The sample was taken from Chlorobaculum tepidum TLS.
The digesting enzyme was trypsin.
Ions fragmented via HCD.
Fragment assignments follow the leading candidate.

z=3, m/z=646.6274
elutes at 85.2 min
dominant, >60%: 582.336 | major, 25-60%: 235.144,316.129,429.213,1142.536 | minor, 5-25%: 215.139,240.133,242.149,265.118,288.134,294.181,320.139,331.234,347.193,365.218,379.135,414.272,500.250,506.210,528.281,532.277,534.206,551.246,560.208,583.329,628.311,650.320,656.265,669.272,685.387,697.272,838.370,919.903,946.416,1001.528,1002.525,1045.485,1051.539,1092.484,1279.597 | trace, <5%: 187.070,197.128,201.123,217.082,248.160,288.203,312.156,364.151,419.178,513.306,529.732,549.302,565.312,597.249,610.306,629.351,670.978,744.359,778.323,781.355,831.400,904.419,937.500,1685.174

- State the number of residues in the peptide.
  Residues: 17.

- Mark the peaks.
  y2: 294.181
y3: 365.218
y4: 528.281
y6: 744.359
y8: 946.416
y9: 1045.485
y10: 1142.536
y11: 1279.597
y15++: 838.370
y16++: 919.903
b7-H2O: 778.323
a2: 235.144
int PVD: 312.156
int EYA: 364.151
int GSHH: 419.178

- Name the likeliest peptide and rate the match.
    VYDGSHHPVDSSEYAFK, probability 0.99

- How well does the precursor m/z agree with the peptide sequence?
  We calculate m/z 646.6270, so the error is +0.6 ppm.

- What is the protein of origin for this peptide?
  Elongation factor G (fusA-2, Q8KG26), residues 564 to 580.

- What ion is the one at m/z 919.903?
  The ion y16++ accounts for m/z 919.903: the last 16 residues (YDGSHHPVDSSEYAFK), charge 2+.

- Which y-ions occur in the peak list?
  y2, y3, y4, y6, y8, y9, y10, y11, y15 and y16.